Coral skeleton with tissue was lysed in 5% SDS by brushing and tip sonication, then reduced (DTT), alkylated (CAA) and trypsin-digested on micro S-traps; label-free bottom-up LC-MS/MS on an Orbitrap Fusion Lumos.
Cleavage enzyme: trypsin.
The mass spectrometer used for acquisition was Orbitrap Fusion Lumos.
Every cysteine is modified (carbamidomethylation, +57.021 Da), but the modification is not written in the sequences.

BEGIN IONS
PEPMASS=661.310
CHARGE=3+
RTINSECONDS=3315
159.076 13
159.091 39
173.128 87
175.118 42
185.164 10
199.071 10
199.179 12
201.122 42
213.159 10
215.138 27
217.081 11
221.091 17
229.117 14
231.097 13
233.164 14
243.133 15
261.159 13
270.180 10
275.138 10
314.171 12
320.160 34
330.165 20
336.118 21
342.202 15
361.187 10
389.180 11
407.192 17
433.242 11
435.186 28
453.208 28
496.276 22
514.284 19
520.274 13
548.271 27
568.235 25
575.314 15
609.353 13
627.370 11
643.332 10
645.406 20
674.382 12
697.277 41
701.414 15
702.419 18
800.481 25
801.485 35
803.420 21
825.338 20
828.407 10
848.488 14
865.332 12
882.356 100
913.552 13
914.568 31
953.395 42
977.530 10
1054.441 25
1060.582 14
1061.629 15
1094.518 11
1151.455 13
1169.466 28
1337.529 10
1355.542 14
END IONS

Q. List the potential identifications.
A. TVELALWDTAGQEDYDR 99%

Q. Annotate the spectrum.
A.
* 882.356 = y7
* 173.128 = a2
* 201.122 = b2
* 175.118 = y1
* 953.395 = y8
* 697.277 = y5
* 159.091 = immonium W
* 453.208 = y3
* 1169.466 = y10
* 215.138 = internal-EL-CO
* 1054.441 = y9
* 568.235 = y4
* 496.276 = b5-H2O
* 330.165 = b3
* 825.338 = y6
* 514.284 = b5
* 342.202 = internal-VEL
* 243.133 = internal-EL
* 229.117 = internal-VE
* 1355.542 = y11
* 1151.455 = y10-H2O
* 314.171 = internal-ELA
* 865.332 = y7-NH3
* 627.370 = b6
* 217.081 = internal-DT
* 199.071 = internal-DT-H2O
* 1337.529 = y11-H2O

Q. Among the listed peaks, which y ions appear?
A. y1, y3, y4, y5, y6, y7, y8, y9, y10 and y11.

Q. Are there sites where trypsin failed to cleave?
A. No, none.

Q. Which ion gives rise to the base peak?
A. Peak at m/z 882.356, assigned y7: the last 7 residues (GQEDYDR), charge 1+.

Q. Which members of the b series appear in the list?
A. b2, b3, b5 and b6.